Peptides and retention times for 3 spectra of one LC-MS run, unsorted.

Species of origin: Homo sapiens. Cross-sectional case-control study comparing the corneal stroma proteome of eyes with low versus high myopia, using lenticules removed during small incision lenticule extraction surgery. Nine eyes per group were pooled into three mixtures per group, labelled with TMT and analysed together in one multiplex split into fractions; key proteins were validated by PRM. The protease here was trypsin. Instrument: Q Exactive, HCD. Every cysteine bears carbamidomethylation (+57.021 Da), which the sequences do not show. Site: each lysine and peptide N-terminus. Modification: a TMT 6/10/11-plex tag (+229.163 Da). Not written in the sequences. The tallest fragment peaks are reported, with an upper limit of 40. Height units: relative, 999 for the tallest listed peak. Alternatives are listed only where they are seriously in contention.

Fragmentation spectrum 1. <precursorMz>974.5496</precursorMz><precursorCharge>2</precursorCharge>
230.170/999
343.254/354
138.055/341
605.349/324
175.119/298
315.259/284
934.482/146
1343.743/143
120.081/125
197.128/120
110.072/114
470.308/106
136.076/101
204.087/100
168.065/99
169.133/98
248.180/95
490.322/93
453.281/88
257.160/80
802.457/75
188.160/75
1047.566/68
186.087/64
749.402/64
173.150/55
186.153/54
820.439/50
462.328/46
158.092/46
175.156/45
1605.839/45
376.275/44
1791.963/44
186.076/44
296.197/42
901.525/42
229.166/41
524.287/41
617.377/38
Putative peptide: LFDGSANLVGQFPVVR (near certain, 99%)
Ions assigned:
m/z 120.081: imm F
m/z 158.092: y1-NH3
m/z 169.133: internal-PV-CO
m/z 175.119: y1
m/z 186.087: internal-AN
m/z 197.128: internal-PV
m/z 230.170: whole tag
m/z 257.160: y2-NH3
m/z 296.197: internal-PVV
m/z 315.259: a1
m/z 343.254: b1
m/z 453.281: y4-NH3
m/z 462.328: a2
m/z 470.308: y4
m/z 490.322: b2
m/z 605.349: b3
m/z 617.377: y5
m/z 749.402: b5
m/z 802.457: y7
m/z 820.439: b6
m/z 901.525: y8
m/z 934.482: b7
m/z 1047.566: b8
m/z 1343.743: y13
m/z 1605.839: y15
Retention time: 79.8 min

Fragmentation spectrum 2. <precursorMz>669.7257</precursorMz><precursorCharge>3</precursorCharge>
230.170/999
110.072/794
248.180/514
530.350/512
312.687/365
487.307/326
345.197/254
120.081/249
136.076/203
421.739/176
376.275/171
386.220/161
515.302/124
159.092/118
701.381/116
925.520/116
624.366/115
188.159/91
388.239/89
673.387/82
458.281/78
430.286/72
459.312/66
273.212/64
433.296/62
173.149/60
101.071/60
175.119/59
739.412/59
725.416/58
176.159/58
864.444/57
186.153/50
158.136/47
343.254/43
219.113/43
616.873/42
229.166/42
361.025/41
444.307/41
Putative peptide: DLGWYQQKPGK (near certain, 99%)
Ions assigned:
m/z 101.071: imm Q
m/z 136.076: imm Y
m/z 159.092: imm W
m/z 230.170: whole tag
m/z 345.197: b1
m/z 376.275: y1
m/z 430.286: a2
m/z 433.296: y2
m/z 444.307: y4(2+)
m/z 458.281: b2
m/z 487.307: a3
m/z 515.302: b3
m/z 530.350: y3
m/z 673.387: a4
m/z 701.381: b4
m/z 739.412: b8(2+)
m/z 864.444: b5
Retention time: 46.4 min

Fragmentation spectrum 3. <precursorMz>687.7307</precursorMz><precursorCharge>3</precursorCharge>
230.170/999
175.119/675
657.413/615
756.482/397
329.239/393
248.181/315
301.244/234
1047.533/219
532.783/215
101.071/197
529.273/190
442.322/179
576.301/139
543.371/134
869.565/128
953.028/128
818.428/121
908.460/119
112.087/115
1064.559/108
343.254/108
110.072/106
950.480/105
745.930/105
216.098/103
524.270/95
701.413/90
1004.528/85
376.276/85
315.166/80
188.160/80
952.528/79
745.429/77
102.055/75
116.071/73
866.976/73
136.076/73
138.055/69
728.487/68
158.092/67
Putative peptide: VITNVLQPPANRPQER (near certain, 99%)
Ions assigned:
m/z 101.071: imm Q
m/z 102.055: imm E
m/z 112.087: imm R-NH3
m/z 158.092: y1-NH3
m/z 175.119: y1
m/z 216.098: internal-TN
m/z 230.170: whole tag
m/z 301.244: a1
m/z 315.166: internal-TNV
m/z 329.239: b1
m/z 442.322: b2
m/z 524.270: y9-NH3(2+)
m/z 529.273: y4
m/z 532.783: y9(2+)
m/z 543.371: b3
m/z 657.413: b4
m/z 728.487: a5
m/z 756.482: b5
m/z 866.976: y15(2+)
m/z 869.565: b6
m/z 950.480: y8-NH3
m/z 1047.533: y9-NH3
m/z 1064.559: y9
Retention time: 43.3 min